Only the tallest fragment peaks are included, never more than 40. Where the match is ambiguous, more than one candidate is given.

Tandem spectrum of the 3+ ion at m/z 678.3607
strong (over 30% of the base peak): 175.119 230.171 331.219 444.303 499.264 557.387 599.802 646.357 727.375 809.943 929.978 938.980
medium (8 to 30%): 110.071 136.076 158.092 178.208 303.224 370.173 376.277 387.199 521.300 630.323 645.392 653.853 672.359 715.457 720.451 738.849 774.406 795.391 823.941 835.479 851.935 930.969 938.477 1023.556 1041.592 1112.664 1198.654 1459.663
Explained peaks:
ion	m/z
y1 +R	175.119
y3 +PD	387.199
y6 +SGV	630.323
y7 +P	727.375
y9^2 +NR	499.264
y11^2 +NS	599.802
y13^2 +YD	738.849
y14^2 +I	795.391
y15^2 +I	851.935
b1 +(tmt)-T	331.219
b2 +I	444.303
b3 +I	557.387
b4 +Y	720.451
b5 +D	835.479
b9^2	653.853
b12^2 +PSG	774.406
b13^2 +V	823.941
b15^2 +PD	929.978
y1-17	158.092
y3-17	370.173
y13-17	1459.663
a1	303.224
parent-18^3	672.359
imm. Y	136.076
intact tag	230.171
Match: (tmt)-TIIYDNSNRPSGVPDR
Probability: 0.99
Modified residues: a TMT 6/10/11-plex tag on the N-terminus
Formula: C84[13C]4H142N25[15N]O29
Bond coverage: 11 of 15
Taxon: Felis catus
Order not fixed by the main ion series: N6-S7, N8-R9, S11-G12, P14-D15

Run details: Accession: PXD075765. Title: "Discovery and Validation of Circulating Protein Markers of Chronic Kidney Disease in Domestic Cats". The sample material stems from Felis catus. Proteins were subjected to digestion with trypsin. The measurements were made on Orbitrap Fusion Lumos.